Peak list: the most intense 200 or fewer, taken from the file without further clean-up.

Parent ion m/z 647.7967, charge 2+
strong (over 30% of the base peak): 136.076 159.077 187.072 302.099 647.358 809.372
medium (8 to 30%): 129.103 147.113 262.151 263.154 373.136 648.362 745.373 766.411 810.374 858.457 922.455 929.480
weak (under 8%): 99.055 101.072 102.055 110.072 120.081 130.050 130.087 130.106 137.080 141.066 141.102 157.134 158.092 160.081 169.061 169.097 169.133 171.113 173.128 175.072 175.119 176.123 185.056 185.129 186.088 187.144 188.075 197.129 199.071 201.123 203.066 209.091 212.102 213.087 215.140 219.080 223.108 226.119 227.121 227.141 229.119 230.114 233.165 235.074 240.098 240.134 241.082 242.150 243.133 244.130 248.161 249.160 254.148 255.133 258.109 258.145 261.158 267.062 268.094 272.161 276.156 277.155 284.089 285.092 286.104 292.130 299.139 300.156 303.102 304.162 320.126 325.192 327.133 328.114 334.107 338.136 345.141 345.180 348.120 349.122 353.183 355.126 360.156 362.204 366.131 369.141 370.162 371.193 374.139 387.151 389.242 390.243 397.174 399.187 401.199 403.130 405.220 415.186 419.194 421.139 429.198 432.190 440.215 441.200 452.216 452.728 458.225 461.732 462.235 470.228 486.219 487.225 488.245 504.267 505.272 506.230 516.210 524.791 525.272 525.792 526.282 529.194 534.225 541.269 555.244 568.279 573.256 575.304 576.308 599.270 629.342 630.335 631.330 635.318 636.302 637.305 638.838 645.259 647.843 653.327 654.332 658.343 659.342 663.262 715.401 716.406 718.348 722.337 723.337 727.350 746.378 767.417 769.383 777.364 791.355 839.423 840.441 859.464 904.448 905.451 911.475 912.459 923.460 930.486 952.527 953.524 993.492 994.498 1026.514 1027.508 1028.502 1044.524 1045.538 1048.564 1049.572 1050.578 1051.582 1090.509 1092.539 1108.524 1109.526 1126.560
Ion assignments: 102.055 = E immonium, 129.103 = y1-H2O, 130.087 = y1-NH3, 130.106 = y1-H2O isotope, 147.113 = y1, 157.134 = internal AL-CO, 159.077 = a2, 160.081 = a2 isotope, 169.061 = b2-H2O, 173.128 = internal LS-CO, 185.129 = internal AL, 187.072 = b2, 188.075 = b2 isotope, 201.123 = internal LS, 215.140 = internal LE-CO, 219.080 = internal M(+15.99)A, 229.119 = internal DL, 235.074 = internal SM(+15.99), 243.133 = internal LE, 254.148 = internal ALS-H2O, 258.109 = internal ADA, 258.145 = y2-H2O, 272.161 = internal ALS, 276.156 = y2, 277.155 = y2 isotope, 284.089 = b3-H2O, 285.092 = b3-H2O isotope, 300.156 = internal DAL, 302.099 = b3, 303.102 = b3 isotope, 334.107 = internal M(+15.99)AD, 345.141 = a4, 355.126 = b4-H2O, 371.193 = internal ADAL, 373.136 = b4, 374.139 = b4 isotope, 389.242 = y3, 390.243 = y3 isotope, 419.194 = internal ALSM(+15.99), 421.139 = internal SM(+15.99)AD, 429.198 = internal ADLE, 452.728 = y8-H2O 2+, 458.225 = a5, 461.732 = y8 2+, 462.235 = y8 2+ isotope, 486.219 = b5, 487.225 = b5 isotope, 488.245 = y9-H2O 2+, 504.267 = y4, 505.272 = y4 isotope, 555.244 = b6-H2O, 573.256 = b6, 575.304 = y5, 576.308 = y5 isotope, 658.343 = y6-CH4SO, 659.342 = y6-CH4SO isotope, 722.337 = y6, 723.337 = y6 isotope, 745.373 = y7-CH4SO, 746.378 = y7-CH4SO isotope, 809.372 = y7, 810.374 = y7 isotope, 858.457 = y8-CH4SO, 859.464 = y8-CH4SO isotope, 904.448 = y8-H2O, 905.451 = y8-H2O isotope, 922.455 = y8, 923.460 = y8 isotope, 993.492 = y9, 994.498 = y9 isotope, 1044.524 = y10-CH4SO, 1045.538 = y10-CH4SO isotope, 1090.509 = y10-H2O, 1108.524 = y10, 1109.526 = y10 isotope
Sequence: DADALSM(+15.99)ADLEK
Confidence: very strong
Modified residues: oxidation on M7
Formula: C52H87N13O23S
Bond coverage: 10 of 11
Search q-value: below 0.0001
Protein: Dihydrolipoyllysine-residue succinyltransferase component of 2-oxoglutarate dehydrogenase complex (odhB, A0A6L9JJH7)
Residues: 287-298
Order taken from the database: D1-A2

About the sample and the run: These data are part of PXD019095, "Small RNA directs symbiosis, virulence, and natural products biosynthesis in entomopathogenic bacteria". Organism: Photorhabdus laumondii. Protease used: trypsin. The measurements were made on Q Exactive.